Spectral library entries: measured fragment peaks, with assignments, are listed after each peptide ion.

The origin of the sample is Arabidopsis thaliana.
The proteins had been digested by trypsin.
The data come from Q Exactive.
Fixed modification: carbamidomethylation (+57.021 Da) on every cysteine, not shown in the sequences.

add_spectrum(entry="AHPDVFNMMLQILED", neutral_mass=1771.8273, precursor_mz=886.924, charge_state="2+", mz_array=np.array([376.170,421.181,456.707,508.729,522.227,556.243,578.771,587.282,634.298,642.798,653.329,667.323,699.341,704.312,781.370,818.328,835.354,844.401,879.419,884.409,906.381,912.405,948.432,1015.454,1026.418,1031.480,1043.446,1076.494,1128.539,1156.530,1173.553,1189.580,1284.590,1397.674]), intensity_array=np.array([6,2,10,2,17,3,12,2,3,7,2,4,3,7,21,2,3,2,2,3,2,53,3,3,3,6,79,5,5,52,7,7,100,35]), assignment=["y3","b4","b8 2+","","b9 2+","","b10 2+","","","b11 2+","","b6","b12 2+","int PDVFNM","b7","","","","","a8","","b8","","a9","b9-NH3","","b9","","a10","b10","","","b11","b12"])
Reliability: 0.99

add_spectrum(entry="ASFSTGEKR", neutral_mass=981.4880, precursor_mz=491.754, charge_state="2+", mz_array=np.array([456.234,489.279,543.295,590.332,658.318,677.359,771.398,824.426,911.461,982.498]), intensity_array=np.array([48,31,20,35,39,100,27,45,89,68]), assignment=["y8 2+","y4","","y5","","y6","","y7","y8","prec"])
Reliability: 0.99